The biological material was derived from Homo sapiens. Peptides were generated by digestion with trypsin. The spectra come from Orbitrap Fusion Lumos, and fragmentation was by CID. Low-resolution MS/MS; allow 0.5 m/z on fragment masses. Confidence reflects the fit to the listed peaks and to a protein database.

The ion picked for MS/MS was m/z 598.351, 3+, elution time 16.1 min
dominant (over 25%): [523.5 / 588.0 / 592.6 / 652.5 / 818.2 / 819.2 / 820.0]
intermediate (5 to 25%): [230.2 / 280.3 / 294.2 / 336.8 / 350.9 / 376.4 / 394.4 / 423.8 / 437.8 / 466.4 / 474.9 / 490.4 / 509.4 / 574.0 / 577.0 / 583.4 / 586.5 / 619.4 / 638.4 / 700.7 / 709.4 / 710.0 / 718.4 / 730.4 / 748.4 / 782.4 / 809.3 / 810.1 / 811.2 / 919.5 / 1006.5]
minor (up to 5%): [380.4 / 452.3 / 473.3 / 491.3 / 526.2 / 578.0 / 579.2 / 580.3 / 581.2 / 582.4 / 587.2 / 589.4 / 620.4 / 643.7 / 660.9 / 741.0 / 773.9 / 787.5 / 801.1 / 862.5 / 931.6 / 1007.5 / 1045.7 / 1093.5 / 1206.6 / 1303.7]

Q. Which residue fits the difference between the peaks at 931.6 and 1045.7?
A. It works out to 114.1, which fits asparagine (N) (residue mass 114.0).

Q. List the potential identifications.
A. [TMT6plex]-K[TMT6plex]LSSGNEENK[TMT6plex]
Conf.: confident

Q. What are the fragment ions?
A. b1(2+) at 294.2, b2(2+) at 350.9, y1 at 376.4, b3(2+) at 394.4, b4(2+) at 437.8, b5(2+) at 466.4, y2-NH3 at 473.3, y2 at 490.4, y2 M+1 at 491.3, b6(2+) at 523.5, b7(2+) at 588.0, prec-H2O(3+) at 592.6, y3 at 619.4, y3 M+1 at 620.4, b8(2+) at 652.5, b9(2+) at 709.4, y4-H2O at 730.4, y4 at 748.4, b3 at 787.5, y5 at 862.5, y6 at 919.5, b5 at 931.6, y7 at 1006.5, y7 M+1 at 1007.5, b6 at 1045.7, y8 at 1093.5, y9 at 1206.6, b8 at 1303.7

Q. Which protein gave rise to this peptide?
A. Cysteine and histidine-rich domain-containing protein 1 (CHORDC1, Q9UHD1), residues 134 to 143.

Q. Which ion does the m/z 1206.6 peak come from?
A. Assignment for m/z 1206.6: y9, i.e. the last 9 residues (LSSGNEENK), charge 1+.

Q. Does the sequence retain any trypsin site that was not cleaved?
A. Yes, 1: after K1.

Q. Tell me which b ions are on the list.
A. b1, b2, b3, b4, b5, b6, b7, b8 and b9.